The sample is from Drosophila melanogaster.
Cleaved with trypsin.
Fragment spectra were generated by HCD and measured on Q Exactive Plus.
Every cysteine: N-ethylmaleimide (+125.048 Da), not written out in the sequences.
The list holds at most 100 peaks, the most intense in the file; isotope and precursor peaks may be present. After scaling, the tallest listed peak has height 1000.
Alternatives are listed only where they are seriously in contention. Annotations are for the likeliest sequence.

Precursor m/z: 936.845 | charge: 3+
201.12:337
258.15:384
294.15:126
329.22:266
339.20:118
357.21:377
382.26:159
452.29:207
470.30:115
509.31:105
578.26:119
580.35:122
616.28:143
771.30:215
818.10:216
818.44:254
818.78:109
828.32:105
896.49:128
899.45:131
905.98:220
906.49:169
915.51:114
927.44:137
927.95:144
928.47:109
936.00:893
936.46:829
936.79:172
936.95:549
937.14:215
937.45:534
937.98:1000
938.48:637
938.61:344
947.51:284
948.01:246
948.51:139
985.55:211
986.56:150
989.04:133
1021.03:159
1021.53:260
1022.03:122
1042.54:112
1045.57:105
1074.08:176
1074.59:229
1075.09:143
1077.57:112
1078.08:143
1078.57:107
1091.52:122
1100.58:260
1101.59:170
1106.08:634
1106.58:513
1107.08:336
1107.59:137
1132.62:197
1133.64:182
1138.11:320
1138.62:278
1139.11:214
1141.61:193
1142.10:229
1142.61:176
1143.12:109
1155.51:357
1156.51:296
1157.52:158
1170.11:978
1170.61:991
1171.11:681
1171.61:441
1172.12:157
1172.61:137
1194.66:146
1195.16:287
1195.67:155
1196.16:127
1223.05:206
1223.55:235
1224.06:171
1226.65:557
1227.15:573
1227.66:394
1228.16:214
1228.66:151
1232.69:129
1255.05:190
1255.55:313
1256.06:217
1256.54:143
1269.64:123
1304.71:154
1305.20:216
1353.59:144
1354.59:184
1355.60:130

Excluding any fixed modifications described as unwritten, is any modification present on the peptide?
Yes. The peptide carries the following: oxidation on M10 and oxidation on M27.

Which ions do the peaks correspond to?
294.15 y2 +M(+15.99)K | 1269.64 y11 | 947.51 y18^2+ | 1021.03 y19^2+ +M(+15.99) | 1077.57 y20^2+ +L | 1106.08 y21^2+ +G | 1141.61 y22^2+ +A | 1170.11 y23^2+ +G | 1226.65 y24^2+ +L | 1304.71 y26^2+ +GV | 201.12 b2 +TV | 258.15 b3 +G | 357.21 b4 +V | 470.30 b5 +L | 915.51 b10 | 1100.58 b13 +GAG | 989.04 y19-CH4SO^2+ | 1045.57 y20-CH4SO^2+ | 1074.08 y21-CH4SO^2+ | 1138.11 y23-CH4SO^2+ | 1194.66 y24-CH4SO^2+ | 339.20 b4-H2O | 452.29 b5-H2O | 509.31 b6-H2O | 580.35 b7-H2O | 329.22 a4 | 948.01 y18^2+ iso1 | 948.51 y18^2+ iso2 | 1021.53 y19^2+ iso1 | 1022.03 y19^2+ iso2 | 1074.59 y21-CH4SO^2+ iso1 | 1075.09 y21-CH4SO^2+ iso2 | 1078.08 y20^2+ iso1 | 1078.57 y20^2+ iso2 | 1101.59 b13 iso1 | 1106.58 y21^2+ iso1 | 1107.08 y21^2+ iso2 | 1107.59 y21^2+ iso3 | 1138.62 y23-CH4SO^2+ iso1 | 1139.11 y23-CH4SO^2+ iso2 | 1142.10 y22^2+ iso1 | 1142.61 y22^2+ iso2 | 1143.12 y22^2+ iso3 | 1170.61 y23^2+ iso1 | 1171.11 y23^2+ iso2 | 1171.61 y23^2+ iso3 | 1195.16 y24-CH4SO^2+ iso1 | 1227.15 y24^2+ iso1 | 1227.66 y24^2+ iso2 | 1228.16 y24^2+ iso3 | 1305.20 y26^2+ iso1

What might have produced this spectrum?
1. TVGVLGAGLM(+15.99)GAGIVQVSVDKGYQVVM(+15.99)K 99%

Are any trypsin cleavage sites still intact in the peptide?
Yes; the enzyme missed 1, after K21.